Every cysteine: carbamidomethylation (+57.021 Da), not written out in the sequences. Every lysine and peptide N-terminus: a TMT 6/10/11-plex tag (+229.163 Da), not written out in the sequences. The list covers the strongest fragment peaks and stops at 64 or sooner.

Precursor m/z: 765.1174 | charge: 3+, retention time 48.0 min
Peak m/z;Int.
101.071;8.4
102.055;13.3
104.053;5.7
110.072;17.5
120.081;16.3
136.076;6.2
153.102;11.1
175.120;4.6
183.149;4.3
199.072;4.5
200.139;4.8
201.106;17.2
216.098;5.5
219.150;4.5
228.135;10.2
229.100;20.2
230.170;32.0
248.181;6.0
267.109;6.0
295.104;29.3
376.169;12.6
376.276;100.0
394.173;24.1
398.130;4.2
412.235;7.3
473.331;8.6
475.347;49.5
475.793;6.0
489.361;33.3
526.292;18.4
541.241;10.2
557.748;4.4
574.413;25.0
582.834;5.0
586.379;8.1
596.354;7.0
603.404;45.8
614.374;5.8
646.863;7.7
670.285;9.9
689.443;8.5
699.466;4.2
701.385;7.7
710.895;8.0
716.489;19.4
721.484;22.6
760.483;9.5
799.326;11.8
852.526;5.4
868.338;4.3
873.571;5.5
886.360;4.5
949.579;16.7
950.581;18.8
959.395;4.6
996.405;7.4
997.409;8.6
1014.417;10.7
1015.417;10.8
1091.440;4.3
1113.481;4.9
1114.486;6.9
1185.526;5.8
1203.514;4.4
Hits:
1. TQIHNIDIQQLAAELK, probability 99%
Modifications: only the fixed ones; Chemical formula: C96[13C]8H175N25[15N]2O30; Calculated mass: 2292.3207 Da; Bonds covered: 9 of 15; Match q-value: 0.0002; Taxon: Rattus norvegicus; Residues whose order the peaks leave open: T1-N5, I6-D7, A13-E14
Fragment annotation: {"101.071": "Imm-Q", "102.055": "Imm-E", "110.072": "Imm-H", "230.170": "cleaved tag", "376.276": "y1", "412.235": "b5++", "489.361": "y2", "526.292": "b7++", "582.834": "b8++", "646.863": "b9++", "689.443": "y4", "710.895": "b10++", "760.483": "y5", "873.571": "y6"}

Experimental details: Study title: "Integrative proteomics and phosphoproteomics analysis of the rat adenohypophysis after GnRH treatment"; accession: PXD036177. The analysed material came from Rattus norvegicus. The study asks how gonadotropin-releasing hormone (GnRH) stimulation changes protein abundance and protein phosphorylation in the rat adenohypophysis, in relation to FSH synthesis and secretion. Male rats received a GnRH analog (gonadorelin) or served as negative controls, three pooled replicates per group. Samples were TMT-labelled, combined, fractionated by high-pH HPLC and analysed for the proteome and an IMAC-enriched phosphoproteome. Recorded for this sample: material: adenohypophysis; multiplexed conditions: negative control and GnRH (gonadorelin) treated. The digestion used trypsin. Data were collected with HCD fragmentation on Q Exactive HF.